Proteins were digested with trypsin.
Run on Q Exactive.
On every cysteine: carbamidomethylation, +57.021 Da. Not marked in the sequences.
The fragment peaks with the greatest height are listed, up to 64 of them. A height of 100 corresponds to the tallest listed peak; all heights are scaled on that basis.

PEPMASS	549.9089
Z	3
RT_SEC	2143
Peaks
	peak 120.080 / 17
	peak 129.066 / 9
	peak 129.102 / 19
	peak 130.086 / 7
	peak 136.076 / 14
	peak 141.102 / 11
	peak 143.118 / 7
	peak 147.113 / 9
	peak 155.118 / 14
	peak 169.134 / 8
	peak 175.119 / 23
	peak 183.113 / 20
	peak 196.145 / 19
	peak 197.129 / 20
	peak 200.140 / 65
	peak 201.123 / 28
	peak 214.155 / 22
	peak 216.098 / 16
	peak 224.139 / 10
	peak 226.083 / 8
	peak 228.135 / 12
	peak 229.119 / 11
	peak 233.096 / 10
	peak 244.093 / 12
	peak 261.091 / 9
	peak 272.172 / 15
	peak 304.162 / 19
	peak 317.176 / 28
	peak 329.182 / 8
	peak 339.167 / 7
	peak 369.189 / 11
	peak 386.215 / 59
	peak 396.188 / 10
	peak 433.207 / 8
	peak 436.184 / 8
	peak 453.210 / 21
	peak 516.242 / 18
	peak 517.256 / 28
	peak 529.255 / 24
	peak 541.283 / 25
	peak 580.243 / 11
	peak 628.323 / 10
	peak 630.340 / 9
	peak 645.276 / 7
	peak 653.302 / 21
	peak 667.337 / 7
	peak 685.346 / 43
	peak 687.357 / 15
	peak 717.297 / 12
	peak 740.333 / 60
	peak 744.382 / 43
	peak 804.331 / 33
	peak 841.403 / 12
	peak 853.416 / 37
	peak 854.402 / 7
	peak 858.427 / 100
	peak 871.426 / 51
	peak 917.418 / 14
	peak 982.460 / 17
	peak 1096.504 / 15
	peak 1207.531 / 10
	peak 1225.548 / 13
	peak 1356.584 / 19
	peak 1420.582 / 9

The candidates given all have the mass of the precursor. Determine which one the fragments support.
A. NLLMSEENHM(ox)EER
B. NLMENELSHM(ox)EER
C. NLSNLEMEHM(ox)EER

B

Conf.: secure
Peak identities: y1 175.119, a2 200.140, b2 228.135, y2 304.162, y3 433.207, y4-CH4SO 516.242, y4 580.243, y10²⁺ 645.276, y5-CH4SO 653.302, y5 717.297, y6-CH4SO 740.333, y6 804.331, y7-CH4SO 853.416, y7 917.418, y8-CH4SO 982.460, y9-CH4SO 1096.504, y10-CH4SO 1225.548, y11-CH4SO 1356.584, y11 1420.582
Probably mixed in: VEWGVGMGHK/2 at m/z 550.27, with y1 147.113, b2 229.119, y5 529.255, y6 628.323, y7 685.346, y8 871.426